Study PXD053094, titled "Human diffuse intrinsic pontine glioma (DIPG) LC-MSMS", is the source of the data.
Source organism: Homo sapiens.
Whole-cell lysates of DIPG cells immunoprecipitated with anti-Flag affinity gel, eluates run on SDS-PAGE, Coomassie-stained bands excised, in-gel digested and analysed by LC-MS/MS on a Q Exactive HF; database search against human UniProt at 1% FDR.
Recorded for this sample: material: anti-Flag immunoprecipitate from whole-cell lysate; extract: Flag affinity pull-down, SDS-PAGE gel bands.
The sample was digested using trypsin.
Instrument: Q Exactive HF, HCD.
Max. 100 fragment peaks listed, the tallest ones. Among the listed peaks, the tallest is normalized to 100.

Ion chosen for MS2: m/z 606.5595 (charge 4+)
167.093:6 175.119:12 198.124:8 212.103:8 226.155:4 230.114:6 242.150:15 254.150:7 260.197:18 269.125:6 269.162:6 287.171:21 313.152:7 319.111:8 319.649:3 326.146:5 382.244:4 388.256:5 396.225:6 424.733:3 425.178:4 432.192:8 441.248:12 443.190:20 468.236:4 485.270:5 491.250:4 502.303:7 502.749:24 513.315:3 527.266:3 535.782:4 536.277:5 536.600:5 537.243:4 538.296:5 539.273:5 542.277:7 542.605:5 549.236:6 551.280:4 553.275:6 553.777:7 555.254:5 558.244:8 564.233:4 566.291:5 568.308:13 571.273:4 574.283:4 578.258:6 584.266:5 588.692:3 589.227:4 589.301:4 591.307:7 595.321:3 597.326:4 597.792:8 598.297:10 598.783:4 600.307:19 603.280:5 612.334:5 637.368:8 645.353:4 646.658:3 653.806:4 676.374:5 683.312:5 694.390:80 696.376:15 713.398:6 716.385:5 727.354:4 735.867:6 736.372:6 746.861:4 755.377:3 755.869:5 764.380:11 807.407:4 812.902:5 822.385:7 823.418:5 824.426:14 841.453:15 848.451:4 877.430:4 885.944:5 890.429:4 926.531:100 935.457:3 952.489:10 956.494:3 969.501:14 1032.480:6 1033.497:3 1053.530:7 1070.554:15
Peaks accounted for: no assignments
Candidate: unassigned